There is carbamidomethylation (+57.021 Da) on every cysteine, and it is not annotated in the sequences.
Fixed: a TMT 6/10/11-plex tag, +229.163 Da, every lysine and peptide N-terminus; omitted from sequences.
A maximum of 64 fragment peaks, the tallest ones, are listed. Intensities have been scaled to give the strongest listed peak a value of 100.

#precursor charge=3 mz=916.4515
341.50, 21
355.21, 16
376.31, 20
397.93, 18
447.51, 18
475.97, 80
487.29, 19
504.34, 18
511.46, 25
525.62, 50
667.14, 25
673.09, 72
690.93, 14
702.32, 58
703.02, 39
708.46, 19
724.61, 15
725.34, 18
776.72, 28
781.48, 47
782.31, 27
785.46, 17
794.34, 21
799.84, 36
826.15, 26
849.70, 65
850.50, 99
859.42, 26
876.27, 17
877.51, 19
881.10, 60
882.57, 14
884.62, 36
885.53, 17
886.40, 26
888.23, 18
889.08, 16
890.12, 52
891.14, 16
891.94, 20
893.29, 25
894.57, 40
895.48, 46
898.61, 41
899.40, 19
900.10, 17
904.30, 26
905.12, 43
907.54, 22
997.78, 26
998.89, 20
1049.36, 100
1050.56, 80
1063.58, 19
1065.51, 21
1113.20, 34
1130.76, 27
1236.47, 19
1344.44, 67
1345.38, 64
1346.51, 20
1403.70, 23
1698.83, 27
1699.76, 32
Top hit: EGAHGLVGVPWAPGGDLEGCAPDTR [0.99]
Modifications: only the fixed ones
Elemental formula: C116[13C]4H184N33[15N]O38S
Calculated mass: 2746.3336 Da
Error: -0.3 ppm
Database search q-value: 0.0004
Peak assignments:
341.50, 21 "b5(2+)"
355.21, 16 "unassigned"
376.31, 20 "unassigned"
397.93, 18 "b6(2+) or b2-H2O"
447.51, 18 "b7(2+)"
475.97, 80 "b8(2+)"
487.29, 19 "b3"
504.34, 18 "unassigned"
511.46, 25 "unassigned"
525.62, 50 "b9(2+)"
667.14, 25 "b11(2+)"
673.09, 72 "y13(2+)"
690.93, 14 "unassigned"
702.32, 58 "b12(2+)"
703.02, 39 "unassigned"
708.46, 19 "y14(2+)"
724.61, 15 "unassigned"
725.34, 18 "unassigned"
776.72, 28 "unassigned"
781.48, 47 "unassigned"
782.31, 27 "unassigned"
785.46, 17 "unassigned"
794.34, 21 "b6"
799.84, 36 "unassigned"
826.15, 26 "unassigned"
849.70, 65 "y16(2+)"
850.50, 99 "unassigned"
859.42, 26 "unassigned"
876.27, 17 "unassigned"
877.51, 19 "unassigned"
881.10, 60 "unassigned"
882.57, 14 "unassigned"
884.62, 36 "unassigned"
885.53, 17 "unassigned"
886.40, 26 "unassigned"
888.23, 18 "y8-NH3"
889.08, 16 "unassigned"
890.12, 52 "unassigned"
891.14, 16 "unassigned"
891.94, 20 "unassigned"
893.29, 25 "b7"
894.57, 40 "unassigned"
895.48, 46 "unassigned"
898.61, 41 "unassigned"
899.40, 19 "unassigned"
900.10, 17 "unassigned"
904.30, 26 "unassigned"
905.12, 43 "y8"
907.54, 22 "unassigned"
997.78, 26 "unassigned"
998.89, 20 "unassigned"
1049.36, 100 "b9"
1050.56, 80 "unassigned"
1063.58, 19 "unassigned"
1065.51, 21 "unassigned"
1113.20, 34 "unassigned"
1130.76, 27 "b21(2+) or y22(2+)"
1236.47, 19 "b23(2+)"
1344.44, 67 "y13"
1345.38, 64 "y13 iso1"
1346.51, 20 "unassigned"
1403.70, 23 "b12"
1698.83, 27 "y16"
1699.76, 32 "y16 iso1"

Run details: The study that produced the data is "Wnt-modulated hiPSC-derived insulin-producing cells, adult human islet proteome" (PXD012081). The sample was sourced from Homo sapiens. Recorded for this sample: run type: fraction series; material: hiPSC-derived pancreatic endocrine cells and adult pancreatic islets (mixed in TMT pool); extract: basic pH reversed-phase peptide fraction. Protein cleavage by trypsin. Instrument and fragmentation method: Orbitrap Fusion, CID. Fragment masses are of low resolution, good to about 0.5 m/z.